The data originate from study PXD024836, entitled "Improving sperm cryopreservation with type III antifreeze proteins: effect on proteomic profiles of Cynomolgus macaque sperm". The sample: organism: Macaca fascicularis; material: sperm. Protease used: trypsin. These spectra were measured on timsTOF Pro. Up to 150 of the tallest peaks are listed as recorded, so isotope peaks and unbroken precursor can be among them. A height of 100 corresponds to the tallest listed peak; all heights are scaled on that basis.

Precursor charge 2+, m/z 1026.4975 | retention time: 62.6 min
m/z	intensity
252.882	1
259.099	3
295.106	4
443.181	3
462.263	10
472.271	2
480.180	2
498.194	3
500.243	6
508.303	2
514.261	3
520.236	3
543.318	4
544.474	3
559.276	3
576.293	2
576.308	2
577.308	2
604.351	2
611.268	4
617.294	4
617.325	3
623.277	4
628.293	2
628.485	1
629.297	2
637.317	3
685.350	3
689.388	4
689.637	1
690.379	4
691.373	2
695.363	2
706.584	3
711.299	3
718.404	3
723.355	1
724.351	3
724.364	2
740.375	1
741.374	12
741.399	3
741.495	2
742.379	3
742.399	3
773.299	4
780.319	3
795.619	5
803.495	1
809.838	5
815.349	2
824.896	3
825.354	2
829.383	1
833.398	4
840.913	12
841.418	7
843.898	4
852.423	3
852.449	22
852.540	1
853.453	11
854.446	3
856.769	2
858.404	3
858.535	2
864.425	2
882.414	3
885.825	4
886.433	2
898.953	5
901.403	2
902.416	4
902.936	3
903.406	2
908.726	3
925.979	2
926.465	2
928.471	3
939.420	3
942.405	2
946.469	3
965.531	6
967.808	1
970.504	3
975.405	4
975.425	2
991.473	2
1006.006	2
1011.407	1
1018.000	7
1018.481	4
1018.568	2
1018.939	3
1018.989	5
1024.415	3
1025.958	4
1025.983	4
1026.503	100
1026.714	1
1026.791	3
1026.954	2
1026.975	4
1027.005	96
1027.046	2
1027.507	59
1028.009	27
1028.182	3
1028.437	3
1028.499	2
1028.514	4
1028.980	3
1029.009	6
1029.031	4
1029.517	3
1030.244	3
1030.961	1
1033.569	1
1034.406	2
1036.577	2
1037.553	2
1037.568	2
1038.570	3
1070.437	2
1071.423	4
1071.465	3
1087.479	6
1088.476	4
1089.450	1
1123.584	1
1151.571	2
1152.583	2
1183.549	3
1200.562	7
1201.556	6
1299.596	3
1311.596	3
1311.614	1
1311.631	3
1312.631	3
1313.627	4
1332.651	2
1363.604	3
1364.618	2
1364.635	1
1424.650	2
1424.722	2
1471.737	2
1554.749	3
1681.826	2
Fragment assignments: 1026.503 = prec++, 852.449 = y7+, 840.913 = y14++, 853.453 = y7+ 13C, 462.263 = y4+, 1018.000 = prec-NH3++, 841.418 = y14++ 13C, 1200.562 = b11+, 1201.556 = b11+ 13C, 965.531 = y8+, 1087.479 = b10+, 500.243 = b5+, 1088.476 = b10+ 13C, 611.268 = b6-NH3+, 689.388 = y6+, 1313.627 = y11+ 13C2, 1363.604 = b12+, 559.276 = y5-NH3+, 741.399 = b7+, 259.099 = b3+, 1183.549 = b11-NH3+, 1311.631 = y11+, 1312.631 = y11+ 13C, 1364.618 = b12+ 13C, 925.979 = y16++, 1018.568 = y9-H2O+, 1036.577 = y9+, 901.403 = b8+, 724.364 = b7-NH3+, 1070.437 = b10-NH3+, 1424.722 = y12+, 628.293 = b6+, 576.308 = y5+, 629.297 = b6+ 13C
Candidate: NSGIQQLC(+57.02)DALYLNSSLR
Est. probability: 0.99
Formula: C86H142N26O30S | Error: -14.7 ppm | Share of listed intensity explained: 34% | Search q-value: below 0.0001 | Residues whose order the peaks leave open: N1-S2, S15-R18